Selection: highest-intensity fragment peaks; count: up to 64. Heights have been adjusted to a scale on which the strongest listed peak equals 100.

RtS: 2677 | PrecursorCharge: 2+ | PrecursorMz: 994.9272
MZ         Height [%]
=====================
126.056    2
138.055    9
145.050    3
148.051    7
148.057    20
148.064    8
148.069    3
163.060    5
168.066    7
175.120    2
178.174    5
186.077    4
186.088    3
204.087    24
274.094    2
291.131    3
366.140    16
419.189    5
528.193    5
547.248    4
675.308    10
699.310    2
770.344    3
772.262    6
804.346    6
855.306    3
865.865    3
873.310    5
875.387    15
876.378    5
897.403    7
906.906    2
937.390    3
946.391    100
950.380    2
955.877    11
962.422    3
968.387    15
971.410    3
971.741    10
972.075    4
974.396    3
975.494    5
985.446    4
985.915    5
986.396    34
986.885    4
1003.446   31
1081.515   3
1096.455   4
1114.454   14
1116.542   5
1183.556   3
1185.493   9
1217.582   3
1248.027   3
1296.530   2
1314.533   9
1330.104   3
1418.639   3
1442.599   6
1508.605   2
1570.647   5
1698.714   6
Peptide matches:
1. GPEEDDETIQAEQQQGQS, probability 99%
Theoretical neutral mass: 1987.8243 Da
Precursor mass error: +7.8 ppm
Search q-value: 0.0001
Source protein: Evolutionarily conserved signaling intermediate in Toll pathway, mitochondrial (Ecsit, Q9QZH6)
Neutral mass: 1987.840 Da
Stretches of unproven order: G1-D5, D6-E7, G16-S18
Peak assignments: 986.396 b9 | 1003.446 y9 | 968.387 b9-H2O | 875.387 y8 | 1114.454 b10 | 675.308 y6 | 1185.493 b11 | 1314.533 b12 | 772.262 b7 | 1442.599 b13 | 1698.714 b15 | 804.346 y7 | 873.310 b8 | 985.915 prec-H2O++ | 1570.647 b14 | 528.193 b5 | 419.189 y4 | 1116.542 y10 | 547.248 y5 | 985.446 y9-H2O | 1096.455 b10-H2O | 1217.582 y11 | 186.088 internal QG | 855.306 b8-H2O | 291.131 y3 | 1296.530 b12-H2O

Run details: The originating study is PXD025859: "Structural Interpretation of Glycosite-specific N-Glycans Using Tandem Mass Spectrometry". enzyme=trypsin. Acquired on Orbitrap Fusion Lumos with HCD.